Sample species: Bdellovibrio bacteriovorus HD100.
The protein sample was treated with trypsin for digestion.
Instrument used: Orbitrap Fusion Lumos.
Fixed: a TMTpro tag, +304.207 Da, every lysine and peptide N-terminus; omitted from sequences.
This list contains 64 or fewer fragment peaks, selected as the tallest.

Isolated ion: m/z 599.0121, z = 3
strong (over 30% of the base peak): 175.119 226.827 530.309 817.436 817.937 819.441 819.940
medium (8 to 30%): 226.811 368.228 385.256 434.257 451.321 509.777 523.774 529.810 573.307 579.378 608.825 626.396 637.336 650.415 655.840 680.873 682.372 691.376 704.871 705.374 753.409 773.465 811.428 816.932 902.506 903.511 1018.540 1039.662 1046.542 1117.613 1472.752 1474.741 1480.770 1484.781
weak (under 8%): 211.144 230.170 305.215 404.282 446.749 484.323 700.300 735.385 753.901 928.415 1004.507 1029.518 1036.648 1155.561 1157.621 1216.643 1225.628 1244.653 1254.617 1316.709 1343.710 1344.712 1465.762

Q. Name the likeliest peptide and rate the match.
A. RFSMGYVAGAK
Est. probability: 98%
Other contenders: -

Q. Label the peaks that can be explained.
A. 305.22 = cleaved tag | 451.32 = y1 | 523.77 = b6^2+ | 573.31 = b7^2+ | 579.38 = y3 | 608.83 = b8^2+ | 637.34 = b9^2+ | 650.42 = y4 | 1018.54 = a6 | 1029.52 = b6-NH3 | 1046.54 = b6 | 1216.64 = b8 | 1316.71 = y10-H2O | 1344.71 = b10
Likely also present: EVSDREFAAVPIR (3+, m/z 598.33): 175.12 = y1 | 385.26 = y3 | 484.32 = y4 | 626.40 = y6 | 735.39 = b4 | 773.47 = y7 | 902.51 = y8